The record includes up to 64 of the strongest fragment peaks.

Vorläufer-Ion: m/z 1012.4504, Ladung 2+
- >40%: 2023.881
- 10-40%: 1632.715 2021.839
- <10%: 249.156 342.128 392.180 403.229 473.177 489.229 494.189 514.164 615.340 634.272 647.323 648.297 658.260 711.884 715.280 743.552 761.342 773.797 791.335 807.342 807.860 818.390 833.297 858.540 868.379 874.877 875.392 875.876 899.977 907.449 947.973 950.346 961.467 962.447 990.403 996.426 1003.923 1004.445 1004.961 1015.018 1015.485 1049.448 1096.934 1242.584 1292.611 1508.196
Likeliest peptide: LYDPEDGC(+57.02)ITVDENDIR (prob. 90%)
Stretches of unproven order: L1-D3, E5-C8, T10-V11, D12-N14, D15-R17
Ion assignments: 249.156 (a2), 342.128 (int(DPE)), 392.180 (b3), 403.229 (y3), 489.229 (b4), 761.342 (y6), 807.860 (y14-18^2), 950.346 (b8), 961.467 (y8), 1003.923 (precursor-17^2), 1632.715 (y14), 2023.881 (precursor)

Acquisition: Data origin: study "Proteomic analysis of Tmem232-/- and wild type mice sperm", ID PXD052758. Species of origin: Mus musculus. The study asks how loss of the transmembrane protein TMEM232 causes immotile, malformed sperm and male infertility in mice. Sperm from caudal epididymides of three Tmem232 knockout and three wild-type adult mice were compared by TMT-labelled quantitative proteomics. Recorded for this sample: material: sperm from caudal epididymis; time: 8 weeks old; multiplexed genotypes: Tmem232 knockout and wild type. The proteins underwent trypsin digestion. Spectrometer: timsTOF Pro. Charge deconvolution was applied to those fragments whose charge was readable.